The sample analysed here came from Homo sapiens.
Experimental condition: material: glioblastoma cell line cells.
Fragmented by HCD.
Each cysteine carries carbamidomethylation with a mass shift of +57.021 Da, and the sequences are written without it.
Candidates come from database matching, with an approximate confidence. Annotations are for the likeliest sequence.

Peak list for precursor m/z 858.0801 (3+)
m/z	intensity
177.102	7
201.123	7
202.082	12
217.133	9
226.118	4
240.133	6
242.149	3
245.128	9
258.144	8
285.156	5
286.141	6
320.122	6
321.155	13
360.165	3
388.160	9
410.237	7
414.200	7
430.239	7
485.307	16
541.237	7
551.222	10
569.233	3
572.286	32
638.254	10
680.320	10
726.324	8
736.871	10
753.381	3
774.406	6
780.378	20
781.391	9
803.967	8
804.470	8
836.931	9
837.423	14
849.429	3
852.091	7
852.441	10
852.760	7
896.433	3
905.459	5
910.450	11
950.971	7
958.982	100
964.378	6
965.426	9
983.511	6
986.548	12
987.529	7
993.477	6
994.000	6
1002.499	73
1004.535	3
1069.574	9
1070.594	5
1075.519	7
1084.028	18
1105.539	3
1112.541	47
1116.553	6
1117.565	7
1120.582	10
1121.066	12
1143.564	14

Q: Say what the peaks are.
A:
y4: 430.239
y11: 1143.564
y11^2: 572.286
y13^2: 680.320
y14^2: 736.871
y15^2: 780.378
y17^2: 910.450
y18^2: 958.982
y19^2: 1002.499
y20^2: 1084.028
y21^2: 1112.541
b3: 202.082
b6: 569.233
y20-17^2: 1075.519
b5-18: 388.160
b6-18: 551.222
b7-18: 638.254
a6: 541.237
internal-LS: 201.123
internal-PF-28: 217.133
internal-PF: 245.128

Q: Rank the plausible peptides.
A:
  SGGFGYSPFLSITDGNMPGTRPASR | 99%

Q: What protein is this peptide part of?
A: Myeloid leukemia factor 2 (MLF2, Q15773), residues 32 to 56.

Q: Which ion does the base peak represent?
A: The annotation at m/z 958.982 is y18^2, which stands for the last 18 residues (PFLSITDGNMPGTRPASR), charge 2+.

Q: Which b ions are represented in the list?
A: b3 and b6.

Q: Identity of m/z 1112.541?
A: The ion at m/z 1112.541 is y21^2, corresponding to the last 21 residues (GYSPFLSITDGNMPGTRPASR), charge 2+.